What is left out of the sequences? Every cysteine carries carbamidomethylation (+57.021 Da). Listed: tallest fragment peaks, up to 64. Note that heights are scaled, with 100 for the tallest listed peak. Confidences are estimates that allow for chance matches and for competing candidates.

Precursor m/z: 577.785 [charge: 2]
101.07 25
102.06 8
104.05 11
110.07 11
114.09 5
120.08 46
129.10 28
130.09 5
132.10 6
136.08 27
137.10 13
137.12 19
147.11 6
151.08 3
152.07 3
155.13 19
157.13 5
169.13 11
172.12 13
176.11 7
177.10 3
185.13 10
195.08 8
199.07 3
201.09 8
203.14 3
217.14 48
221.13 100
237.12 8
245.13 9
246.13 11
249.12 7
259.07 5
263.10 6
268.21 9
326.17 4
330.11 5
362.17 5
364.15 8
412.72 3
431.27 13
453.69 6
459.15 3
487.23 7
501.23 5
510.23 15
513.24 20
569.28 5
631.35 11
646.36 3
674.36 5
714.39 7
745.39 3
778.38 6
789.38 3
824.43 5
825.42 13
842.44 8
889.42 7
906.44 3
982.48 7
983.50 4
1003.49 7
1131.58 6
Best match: TFQM(+15.99)AEYLK(+8.01), 80%
Neutral mass: 1153.555 Da
Marked peaks:
101.07 25 = immonium Q
102.06 8 = immonium E
104.05 11 = immonium M
110.07 11 = ?
114.09 5 = ?
120.08 46 = immonium F
129.10 28 = ?
130.09 5 = ?
132.10 6 = ?
136.08 27 = immonium Y
137.10 13 = ?
137.12 19 = y1-H2O
147.11 6 = ?
151.08 3 = ?
152.07 3 = ?
155.13 19 = y1
157.13 5 = ?
169.13 11 = ?
172.12 13 = ?
176.11 7 = ?
177.10 3 = ?
185.13 10 = ?
195.08 8 = ?
199.07 3 = ?
201.09 8 = ?
203.14 3 = ?
217.14 48 = ?
221.13 100 = a2
237.12 8 = ?
245.13 9 = ?
246.13 11 = ?
249.12 7 = b2
259.07 5 = ?
263.10 6 = ?
268.21 9 = y2
326.17 4 = ?
330.11 5 = ?
362.17 5 = ?
364.15 8 = internal AEY
412.72 3 = ?
431.27 13 = y3
453.69 6 = ?
459.15 3 = ?
487.23 7 = ?
501.23 5 = ?
510.23 15 = ?
513.24 20 = ?
569.28 5 = ?
631.35 11 = y5
646.36 3 = ?
674.36 5 = ?
714.39 7 = y6-CH4SO
745.39 3 = ?
778.38 6 = y6
789.38 3 = ?
824.43 5 = ?
825.42 13 = ?
842.44 8 = y7-CH4SO
889.42 7 = y7-NH3
906.44 3 = y7
982.48 7 = ?
983.50 4 = ?
1003.49 7 = ?
1131.58 6 = ?

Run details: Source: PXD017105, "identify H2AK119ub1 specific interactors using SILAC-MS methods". Sample: Homo sapiens. The sample: strain: HEK293T; material: nuclear extract pull-down; extract: mononucleosome pull-down, in-gel digest; bait: H2AK119ub1 mononucleosome and unmodified H2A mononucleosome mixed. Protein cleavage by trypsin. Precursors were fragmented using HCD; instrument: Q Exactive.